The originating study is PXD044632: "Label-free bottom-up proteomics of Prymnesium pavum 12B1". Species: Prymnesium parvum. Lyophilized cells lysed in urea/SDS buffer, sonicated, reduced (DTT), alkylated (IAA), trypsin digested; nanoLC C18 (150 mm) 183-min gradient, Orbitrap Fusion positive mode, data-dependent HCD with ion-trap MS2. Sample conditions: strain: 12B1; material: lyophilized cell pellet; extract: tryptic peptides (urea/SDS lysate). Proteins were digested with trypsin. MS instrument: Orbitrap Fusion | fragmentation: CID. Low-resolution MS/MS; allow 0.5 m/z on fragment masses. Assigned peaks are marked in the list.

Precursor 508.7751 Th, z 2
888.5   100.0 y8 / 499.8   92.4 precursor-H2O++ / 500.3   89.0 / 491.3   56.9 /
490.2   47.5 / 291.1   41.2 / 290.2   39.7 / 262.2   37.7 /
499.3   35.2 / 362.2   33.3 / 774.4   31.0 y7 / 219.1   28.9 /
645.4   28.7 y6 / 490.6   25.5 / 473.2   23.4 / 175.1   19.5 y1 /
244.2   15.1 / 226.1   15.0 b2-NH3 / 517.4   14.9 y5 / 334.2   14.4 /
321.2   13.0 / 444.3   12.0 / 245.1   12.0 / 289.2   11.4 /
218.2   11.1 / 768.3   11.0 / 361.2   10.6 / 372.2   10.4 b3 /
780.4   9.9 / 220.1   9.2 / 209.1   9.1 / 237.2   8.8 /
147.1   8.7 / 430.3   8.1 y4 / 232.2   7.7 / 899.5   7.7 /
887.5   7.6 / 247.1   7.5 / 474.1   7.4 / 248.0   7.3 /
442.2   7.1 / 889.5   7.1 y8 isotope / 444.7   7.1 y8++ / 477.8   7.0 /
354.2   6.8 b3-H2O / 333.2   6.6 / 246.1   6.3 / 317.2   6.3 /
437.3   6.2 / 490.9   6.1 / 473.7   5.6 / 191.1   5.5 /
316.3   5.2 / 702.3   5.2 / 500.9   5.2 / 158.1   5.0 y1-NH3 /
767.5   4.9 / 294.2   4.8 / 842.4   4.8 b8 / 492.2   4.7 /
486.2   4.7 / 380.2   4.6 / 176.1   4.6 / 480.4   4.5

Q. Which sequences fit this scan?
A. KNEQSAALR (99%)

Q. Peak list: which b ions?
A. b3 and b8.

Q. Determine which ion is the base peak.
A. m/z 888.5 corresponds to y8, i.e. the last 8 residues (NEQSAALR), charge 1+.

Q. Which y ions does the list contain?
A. y1, y4, y5, y6, y7 and y8.

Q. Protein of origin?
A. Uncharacterized protein (AB1Y20_006439, A0AB34IY52), residues 194 to 202.